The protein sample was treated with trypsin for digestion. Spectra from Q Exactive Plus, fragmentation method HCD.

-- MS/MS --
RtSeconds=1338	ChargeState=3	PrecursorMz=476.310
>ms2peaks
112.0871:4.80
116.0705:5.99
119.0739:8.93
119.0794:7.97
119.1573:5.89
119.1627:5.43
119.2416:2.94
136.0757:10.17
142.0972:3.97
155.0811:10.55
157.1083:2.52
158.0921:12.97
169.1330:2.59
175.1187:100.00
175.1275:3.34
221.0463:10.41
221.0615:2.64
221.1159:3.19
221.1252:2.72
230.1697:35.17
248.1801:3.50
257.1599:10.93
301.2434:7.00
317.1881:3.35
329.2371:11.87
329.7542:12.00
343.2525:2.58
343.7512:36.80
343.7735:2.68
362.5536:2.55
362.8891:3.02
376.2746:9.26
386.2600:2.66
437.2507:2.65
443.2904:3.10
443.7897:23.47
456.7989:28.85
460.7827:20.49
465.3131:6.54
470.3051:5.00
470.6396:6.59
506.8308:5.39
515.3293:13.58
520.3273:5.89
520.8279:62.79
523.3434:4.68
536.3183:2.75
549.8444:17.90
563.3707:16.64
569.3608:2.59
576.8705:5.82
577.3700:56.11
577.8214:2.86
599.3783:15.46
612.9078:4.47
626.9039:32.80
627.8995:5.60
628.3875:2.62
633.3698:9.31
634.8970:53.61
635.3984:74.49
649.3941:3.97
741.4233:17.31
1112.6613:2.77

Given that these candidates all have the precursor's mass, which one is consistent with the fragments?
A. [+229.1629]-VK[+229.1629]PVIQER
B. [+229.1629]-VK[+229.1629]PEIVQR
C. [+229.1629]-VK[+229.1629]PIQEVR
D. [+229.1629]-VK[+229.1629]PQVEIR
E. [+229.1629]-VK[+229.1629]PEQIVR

Choice E, [+229.1629]-VK[+229.1629]PEQIVR.

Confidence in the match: confident
Identified fragments:
* 175.1187 = y1 +R
* 515.3293 = y4 +QIV
* 741.4233 = y6 +PE
* 549.8444 = y7²⁺ +K[+229.1629]
* 329.2371 = b1 +[+229.1629]-V
* 343.7512 = b2²⁺ +K[+229.1629]
* 456.7989 = b4²⁺ +PE
* 520.8279 = b5²⁺ +Q
* 577.3700 = b6²⁺ +I
* 626.9039 = b7²⁺ +V
* 157.1083 = y1-H2O
* 158.0921 = y1-NH3
* 257.1599 = y2-NH3
* 301.2434 = a1
* 470.3051 = prec-H2O³⁺
* 112.0871 = imm. R-NH3
* 230.1697 = tag ion
* 470.6396 = prec-H2O³⁺ 13C